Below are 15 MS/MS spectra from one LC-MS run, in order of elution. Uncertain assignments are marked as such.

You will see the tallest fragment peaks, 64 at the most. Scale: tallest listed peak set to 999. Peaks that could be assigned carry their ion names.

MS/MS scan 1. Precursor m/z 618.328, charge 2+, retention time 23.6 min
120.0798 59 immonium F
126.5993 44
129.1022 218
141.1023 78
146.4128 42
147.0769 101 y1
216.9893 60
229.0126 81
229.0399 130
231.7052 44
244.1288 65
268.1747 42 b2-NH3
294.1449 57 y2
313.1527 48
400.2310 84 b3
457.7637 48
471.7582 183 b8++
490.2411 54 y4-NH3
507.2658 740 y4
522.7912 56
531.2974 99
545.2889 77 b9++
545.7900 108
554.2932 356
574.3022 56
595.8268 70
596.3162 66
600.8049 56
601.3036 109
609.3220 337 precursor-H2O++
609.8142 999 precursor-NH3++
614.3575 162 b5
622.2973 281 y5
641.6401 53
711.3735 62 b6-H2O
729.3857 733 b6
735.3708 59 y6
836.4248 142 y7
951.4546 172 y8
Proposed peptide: KRDTIN[+0.9840]GRFQ
Confidence in the match: 0.99

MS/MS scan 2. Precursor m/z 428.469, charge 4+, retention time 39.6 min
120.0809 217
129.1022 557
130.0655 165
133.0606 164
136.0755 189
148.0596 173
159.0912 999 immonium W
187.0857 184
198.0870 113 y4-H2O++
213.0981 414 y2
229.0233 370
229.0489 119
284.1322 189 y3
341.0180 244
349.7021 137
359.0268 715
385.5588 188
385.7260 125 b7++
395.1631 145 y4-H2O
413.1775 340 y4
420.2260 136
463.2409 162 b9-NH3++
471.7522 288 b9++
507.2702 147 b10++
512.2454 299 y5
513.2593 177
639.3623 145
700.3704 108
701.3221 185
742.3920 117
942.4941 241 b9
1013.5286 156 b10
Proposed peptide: KIVRASN[+0.9840]GDAWVEAHG
Confidence in the match: 0.80

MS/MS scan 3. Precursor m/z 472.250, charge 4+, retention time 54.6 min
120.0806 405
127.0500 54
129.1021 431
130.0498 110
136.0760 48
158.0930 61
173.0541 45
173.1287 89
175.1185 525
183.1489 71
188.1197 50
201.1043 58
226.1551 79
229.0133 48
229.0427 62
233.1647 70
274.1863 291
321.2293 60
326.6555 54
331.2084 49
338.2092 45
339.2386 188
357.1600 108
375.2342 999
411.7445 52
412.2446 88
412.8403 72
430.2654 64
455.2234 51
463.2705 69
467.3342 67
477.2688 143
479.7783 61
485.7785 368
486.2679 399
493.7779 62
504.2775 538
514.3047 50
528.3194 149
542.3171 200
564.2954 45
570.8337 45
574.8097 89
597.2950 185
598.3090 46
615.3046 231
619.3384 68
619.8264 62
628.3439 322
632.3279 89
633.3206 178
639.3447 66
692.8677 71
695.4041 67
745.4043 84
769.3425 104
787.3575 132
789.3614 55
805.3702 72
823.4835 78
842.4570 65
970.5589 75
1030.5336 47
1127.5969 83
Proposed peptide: unknown

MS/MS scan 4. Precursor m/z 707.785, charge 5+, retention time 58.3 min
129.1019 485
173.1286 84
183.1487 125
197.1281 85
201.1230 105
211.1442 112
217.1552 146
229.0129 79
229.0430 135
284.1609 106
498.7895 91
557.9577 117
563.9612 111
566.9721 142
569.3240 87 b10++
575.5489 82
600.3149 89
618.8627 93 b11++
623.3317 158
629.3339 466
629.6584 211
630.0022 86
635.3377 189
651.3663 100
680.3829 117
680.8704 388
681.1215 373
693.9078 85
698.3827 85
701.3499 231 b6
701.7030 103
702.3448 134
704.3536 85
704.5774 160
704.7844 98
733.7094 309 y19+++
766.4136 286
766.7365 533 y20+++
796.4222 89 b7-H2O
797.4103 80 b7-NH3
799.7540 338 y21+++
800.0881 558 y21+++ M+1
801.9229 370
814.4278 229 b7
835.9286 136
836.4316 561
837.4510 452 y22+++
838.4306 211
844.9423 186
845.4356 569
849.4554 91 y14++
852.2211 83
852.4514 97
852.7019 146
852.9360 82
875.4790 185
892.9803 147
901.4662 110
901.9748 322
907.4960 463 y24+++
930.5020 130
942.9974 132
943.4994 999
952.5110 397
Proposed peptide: KAEEDKIPLLVVGNKSDLEERRQVPVEEARS picked at isotope +1
Confidence in the match: 0.60

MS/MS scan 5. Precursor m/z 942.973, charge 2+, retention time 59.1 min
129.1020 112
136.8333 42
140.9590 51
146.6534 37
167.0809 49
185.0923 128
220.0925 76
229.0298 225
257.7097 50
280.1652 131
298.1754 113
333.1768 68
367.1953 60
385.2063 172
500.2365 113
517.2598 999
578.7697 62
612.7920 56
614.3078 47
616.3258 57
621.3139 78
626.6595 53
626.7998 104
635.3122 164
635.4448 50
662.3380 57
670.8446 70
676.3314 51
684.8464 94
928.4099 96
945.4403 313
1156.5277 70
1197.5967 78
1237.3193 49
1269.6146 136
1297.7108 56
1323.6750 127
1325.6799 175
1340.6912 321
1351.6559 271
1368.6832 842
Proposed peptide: no confident match

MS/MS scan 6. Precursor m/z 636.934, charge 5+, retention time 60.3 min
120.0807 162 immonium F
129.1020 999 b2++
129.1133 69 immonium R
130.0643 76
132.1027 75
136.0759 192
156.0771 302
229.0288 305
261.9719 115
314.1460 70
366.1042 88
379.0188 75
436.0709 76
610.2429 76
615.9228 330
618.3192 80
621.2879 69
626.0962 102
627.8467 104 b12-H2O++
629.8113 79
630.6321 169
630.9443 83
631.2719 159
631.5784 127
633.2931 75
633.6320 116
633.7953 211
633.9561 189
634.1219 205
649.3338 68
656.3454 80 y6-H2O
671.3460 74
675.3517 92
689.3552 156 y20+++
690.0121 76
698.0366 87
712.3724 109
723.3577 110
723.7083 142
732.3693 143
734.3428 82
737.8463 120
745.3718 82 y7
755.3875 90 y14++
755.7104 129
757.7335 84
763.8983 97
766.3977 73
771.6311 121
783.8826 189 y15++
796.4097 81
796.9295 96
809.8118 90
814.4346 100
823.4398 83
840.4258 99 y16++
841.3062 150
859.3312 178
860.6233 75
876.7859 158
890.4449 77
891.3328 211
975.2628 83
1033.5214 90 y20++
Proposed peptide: KKTFPTVNPTTGEVIGHVAEGDRADVDRAV picked at isotope +1
Confidence in the match: 0.60
Next best: QKMLQRREALFC[+57.0215]IQYNVRAFMNVKH - 0.05

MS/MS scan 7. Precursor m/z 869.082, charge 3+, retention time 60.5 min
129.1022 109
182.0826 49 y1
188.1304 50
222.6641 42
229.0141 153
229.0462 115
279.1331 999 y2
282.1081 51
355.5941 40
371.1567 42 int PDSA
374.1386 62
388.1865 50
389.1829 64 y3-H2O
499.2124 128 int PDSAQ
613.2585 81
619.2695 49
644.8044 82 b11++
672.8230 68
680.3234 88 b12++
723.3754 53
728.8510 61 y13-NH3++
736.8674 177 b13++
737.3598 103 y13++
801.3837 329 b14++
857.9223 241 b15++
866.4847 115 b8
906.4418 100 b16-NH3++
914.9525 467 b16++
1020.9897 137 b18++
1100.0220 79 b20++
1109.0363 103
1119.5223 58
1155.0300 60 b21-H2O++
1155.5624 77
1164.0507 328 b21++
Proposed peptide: KPNAAIRDC[+47.9847]DRAIEINPDSAQPY
Confidence in the match: 0.80

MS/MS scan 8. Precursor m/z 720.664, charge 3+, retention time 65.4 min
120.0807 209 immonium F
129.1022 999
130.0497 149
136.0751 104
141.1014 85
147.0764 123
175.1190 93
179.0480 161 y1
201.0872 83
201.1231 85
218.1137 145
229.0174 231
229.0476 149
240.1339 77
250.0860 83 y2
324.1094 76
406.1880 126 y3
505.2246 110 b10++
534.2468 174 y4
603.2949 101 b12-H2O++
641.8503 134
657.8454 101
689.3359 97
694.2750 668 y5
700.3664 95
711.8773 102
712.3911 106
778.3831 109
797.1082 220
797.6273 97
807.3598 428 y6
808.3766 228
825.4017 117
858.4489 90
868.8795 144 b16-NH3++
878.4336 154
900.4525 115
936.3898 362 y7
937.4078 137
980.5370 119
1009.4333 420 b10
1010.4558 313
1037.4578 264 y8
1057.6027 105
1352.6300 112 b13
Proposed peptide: KMTNGFSGADLTEIC[+57.0215]QRAC[+57.0215] picked at isotope +1
Confidence in the match: 0.99

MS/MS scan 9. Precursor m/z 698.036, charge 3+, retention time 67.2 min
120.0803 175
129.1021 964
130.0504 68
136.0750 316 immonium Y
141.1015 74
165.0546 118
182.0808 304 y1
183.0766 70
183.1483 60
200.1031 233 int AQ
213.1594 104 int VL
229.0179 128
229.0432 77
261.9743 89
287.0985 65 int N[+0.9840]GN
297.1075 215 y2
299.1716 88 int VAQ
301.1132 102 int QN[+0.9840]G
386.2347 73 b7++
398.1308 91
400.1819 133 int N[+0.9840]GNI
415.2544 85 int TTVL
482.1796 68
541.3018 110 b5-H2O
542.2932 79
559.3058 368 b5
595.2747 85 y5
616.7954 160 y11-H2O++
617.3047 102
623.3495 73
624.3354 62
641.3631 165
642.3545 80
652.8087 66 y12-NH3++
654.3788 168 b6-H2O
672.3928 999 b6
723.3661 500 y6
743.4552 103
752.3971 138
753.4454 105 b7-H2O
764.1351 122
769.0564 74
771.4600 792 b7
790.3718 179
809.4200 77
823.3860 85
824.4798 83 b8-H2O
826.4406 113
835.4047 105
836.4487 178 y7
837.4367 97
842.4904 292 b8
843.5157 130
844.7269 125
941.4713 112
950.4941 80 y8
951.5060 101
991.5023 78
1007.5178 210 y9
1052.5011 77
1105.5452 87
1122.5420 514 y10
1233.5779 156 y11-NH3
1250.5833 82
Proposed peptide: KETTVLVAQN[+0.9840]GNIKIGQDY
Confidence in the match: 0.90

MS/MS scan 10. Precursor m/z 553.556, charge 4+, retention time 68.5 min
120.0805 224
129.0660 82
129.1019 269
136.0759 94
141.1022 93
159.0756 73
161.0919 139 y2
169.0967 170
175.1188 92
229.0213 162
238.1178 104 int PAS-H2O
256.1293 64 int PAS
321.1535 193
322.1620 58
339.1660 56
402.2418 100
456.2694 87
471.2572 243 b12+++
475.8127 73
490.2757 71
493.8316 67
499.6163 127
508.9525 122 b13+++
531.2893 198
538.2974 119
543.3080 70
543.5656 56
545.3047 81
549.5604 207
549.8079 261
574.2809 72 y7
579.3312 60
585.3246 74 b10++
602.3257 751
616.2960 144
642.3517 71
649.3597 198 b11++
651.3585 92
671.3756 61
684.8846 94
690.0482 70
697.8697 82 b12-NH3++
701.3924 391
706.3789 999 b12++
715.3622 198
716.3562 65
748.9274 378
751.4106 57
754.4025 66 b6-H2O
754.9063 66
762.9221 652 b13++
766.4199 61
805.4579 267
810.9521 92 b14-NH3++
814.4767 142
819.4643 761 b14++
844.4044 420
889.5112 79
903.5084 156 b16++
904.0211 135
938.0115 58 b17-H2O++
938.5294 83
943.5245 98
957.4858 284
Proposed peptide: KLW[+15.9949]RDGRGALQNIIPASTGAA
Confidence in the match: 0.35

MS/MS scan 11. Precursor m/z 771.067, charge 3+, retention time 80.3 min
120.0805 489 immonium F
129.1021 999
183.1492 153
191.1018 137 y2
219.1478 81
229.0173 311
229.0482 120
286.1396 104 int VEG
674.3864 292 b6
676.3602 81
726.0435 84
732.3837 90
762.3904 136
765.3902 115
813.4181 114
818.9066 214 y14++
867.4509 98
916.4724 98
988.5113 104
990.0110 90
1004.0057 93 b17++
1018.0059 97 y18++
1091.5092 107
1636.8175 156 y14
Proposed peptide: KFVEGLPINDFSREKMDLTA picked at isotope +1
Confidence in the match: 0.60

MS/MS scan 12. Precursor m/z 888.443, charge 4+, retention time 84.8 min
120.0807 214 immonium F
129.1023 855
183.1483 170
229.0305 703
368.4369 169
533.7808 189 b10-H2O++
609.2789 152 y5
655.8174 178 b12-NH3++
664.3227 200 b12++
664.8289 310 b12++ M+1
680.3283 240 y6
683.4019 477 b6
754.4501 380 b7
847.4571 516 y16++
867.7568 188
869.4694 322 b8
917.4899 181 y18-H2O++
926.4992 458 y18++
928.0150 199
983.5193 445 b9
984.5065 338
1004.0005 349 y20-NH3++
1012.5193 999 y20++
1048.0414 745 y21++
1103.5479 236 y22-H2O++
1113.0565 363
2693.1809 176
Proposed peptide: KLVQDVAN[+0.9840]NTNEEAGDGTTTATVLARSIAKEGFE
Confidence in the match: 0.65
Next best: KLVQDVANN[+0.9840]TNEEAGDGTTTATVLARSIAKEGFE - 0.20

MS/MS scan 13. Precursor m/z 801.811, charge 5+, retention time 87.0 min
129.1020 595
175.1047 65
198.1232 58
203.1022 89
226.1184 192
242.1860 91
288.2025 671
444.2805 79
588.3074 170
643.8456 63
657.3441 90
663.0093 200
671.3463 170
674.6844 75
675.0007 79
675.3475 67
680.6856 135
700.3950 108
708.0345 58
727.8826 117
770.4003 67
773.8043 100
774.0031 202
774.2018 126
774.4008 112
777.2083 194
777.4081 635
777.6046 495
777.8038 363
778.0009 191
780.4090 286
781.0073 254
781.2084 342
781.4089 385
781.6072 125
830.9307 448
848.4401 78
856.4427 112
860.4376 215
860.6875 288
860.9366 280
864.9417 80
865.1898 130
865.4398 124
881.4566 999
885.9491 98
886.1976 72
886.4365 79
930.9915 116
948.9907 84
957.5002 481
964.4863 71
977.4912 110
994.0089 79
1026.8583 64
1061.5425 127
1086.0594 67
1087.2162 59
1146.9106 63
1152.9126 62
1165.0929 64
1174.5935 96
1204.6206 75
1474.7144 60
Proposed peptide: no confident match

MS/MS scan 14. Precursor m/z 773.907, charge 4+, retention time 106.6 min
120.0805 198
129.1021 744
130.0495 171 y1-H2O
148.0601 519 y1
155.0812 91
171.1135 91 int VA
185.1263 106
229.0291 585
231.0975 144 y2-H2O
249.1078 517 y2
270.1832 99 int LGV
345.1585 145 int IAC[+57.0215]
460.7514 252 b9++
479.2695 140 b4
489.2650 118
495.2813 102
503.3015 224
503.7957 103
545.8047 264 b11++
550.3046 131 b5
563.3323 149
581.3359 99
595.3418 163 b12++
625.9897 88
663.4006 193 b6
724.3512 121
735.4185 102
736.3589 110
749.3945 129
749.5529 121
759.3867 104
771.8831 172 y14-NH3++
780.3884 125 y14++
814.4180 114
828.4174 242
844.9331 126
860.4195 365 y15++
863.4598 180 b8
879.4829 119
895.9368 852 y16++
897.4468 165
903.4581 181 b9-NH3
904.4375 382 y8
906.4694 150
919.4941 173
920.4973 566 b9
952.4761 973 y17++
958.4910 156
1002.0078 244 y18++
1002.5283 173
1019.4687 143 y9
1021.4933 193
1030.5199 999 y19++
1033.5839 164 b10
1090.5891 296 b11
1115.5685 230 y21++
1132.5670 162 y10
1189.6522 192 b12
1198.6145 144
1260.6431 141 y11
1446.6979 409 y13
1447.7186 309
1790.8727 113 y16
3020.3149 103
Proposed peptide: K[+43.0058]VAHALAEGLGVIAC[+57.0215]IGEKLDEREAGITE
Confidence in the match: 0.70
Next best: [+43.0058]-KVAHALAEGLGVIAC[+57.0215]IGEKLDEREAGITE - 0.15

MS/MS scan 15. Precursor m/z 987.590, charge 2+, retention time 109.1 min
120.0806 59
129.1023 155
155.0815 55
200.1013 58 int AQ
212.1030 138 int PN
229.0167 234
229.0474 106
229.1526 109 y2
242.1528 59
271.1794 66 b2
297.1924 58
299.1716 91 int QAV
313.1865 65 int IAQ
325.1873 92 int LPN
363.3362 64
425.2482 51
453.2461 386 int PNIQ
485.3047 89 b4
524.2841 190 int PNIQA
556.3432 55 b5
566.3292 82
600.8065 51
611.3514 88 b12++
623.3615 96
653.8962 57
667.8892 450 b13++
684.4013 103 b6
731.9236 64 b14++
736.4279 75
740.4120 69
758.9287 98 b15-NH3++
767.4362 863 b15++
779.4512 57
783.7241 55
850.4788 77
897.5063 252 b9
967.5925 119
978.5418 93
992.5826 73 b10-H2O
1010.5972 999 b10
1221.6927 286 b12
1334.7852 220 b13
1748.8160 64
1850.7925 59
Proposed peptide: [+43.0058]-KVTIAQGGVLPNIQAVLLP
Confidence in the match: 0.30

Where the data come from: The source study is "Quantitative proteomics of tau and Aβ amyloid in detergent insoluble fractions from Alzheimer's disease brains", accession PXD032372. Organism(s): Homo sapiens. Sarkosyl-insoluble pellets from frontal cortex of Alzheimer's disease brains were analysed by quantitative proteomics to measure amyloid-beta and tau peptides and their modifications. All runs are from AD brains; there is no control group. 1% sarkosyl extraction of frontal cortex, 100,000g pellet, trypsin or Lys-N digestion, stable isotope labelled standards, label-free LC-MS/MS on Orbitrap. Experimental condition: material: frontal cortex; clinical group: Alzheimer's disease. Protease: Lys-N. Mass spectrometer Orbitrap Eclipse, fragmentation HCD.